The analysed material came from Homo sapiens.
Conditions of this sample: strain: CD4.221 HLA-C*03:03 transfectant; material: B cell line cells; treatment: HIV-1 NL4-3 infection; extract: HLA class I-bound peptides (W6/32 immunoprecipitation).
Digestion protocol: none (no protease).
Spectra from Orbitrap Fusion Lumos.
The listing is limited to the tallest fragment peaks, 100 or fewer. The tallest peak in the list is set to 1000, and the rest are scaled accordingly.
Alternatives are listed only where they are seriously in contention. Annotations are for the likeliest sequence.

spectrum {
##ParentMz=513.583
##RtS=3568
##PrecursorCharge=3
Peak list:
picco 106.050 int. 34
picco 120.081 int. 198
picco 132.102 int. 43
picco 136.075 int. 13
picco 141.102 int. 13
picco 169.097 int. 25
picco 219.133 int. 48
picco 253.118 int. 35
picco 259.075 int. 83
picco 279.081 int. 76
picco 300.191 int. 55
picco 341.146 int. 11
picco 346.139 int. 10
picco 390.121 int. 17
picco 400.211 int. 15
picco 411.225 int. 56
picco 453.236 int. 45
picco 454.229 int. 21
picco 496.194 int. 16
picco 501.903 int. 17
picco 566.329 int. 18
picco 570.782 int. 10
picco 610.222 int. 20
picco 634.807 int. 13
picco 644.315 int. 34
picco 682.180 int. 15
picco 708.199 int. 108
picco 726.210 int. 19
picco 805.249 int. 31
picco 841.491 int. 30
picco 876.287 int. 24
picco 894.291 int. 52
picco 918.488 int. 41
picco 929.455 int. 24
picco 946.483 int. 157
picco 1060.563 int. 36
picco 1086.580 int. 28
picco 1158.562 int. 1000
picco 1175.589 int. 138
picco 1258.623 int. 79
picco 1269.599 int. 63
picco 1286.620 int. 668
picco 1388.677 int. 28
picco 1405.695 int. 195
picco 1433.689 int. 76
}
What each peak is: 106.050 = y1; 253.118 = y2; 400.211 = b7++; 946.483 = b8; 1158.562 = b10; 1286.620 = b11; 1433.689 = b12; 929.455 = b8-NH3; 570.782 = b10-H2O++; 1269.599 = b11-NH3; 634.807 = b11-H2O++; 918.488 = a8; 1258.623 = a11; 1405.695 = a12; 341.146 = internal PDQ; 120.081 = imm. F
Best hit: GRDLNRSFPDQFS
Estimated probability: 99%
PTMs: none; Taxon: Homo sapiens; Neutral mass: 1537.727 Da